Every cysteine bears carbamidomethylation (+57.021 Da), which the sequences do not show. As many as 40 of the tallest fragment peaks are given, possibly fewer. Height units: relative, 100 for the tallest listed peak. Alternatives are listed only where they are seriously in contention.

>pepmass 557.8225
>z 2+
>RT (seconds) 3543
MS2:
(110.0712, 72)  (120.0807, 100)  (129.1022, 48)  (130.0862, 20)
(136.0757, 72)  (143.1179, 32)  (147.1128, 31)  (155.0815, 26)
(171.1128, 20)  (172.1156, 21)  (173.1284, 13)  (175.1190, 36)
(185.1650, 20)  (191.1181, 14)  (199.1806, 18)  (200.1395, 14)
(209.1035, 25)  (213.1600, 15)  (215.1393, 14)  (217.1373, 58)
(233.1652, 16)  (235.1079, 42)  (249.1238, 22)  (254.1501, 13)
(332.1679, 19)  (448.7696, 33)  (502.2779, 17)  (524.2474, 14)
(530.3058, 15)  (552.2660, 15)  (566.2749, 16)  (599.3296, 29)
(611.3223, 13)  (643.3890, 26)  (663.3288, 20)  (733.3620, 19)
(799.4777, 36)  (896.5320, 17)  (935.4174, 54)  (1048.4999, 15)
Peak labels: 120.0807 imm. F; 175.1190 y1; 191.1181 a2; 254.1501 internal PGV; 448.7696 y8(2+); 530.3058 y4; 643.3890 y5; 799.4777 y7; 896.5320 y8
Peptide matches:
  FAPGVLNQLR [0.99]
PTMs: none
Chemical formula: C51H83N15O13
Theoretical neutral mass: 1113.6295 Da
Error: +0.9 ppm
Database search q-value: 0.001
Residues whose order the peaks leave open: F1-A2, G4-V5, N7-L9

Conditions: Enzyme: trypsin. Instrument used: Orbitrap Exploris 480. Fragmentation used: HCD.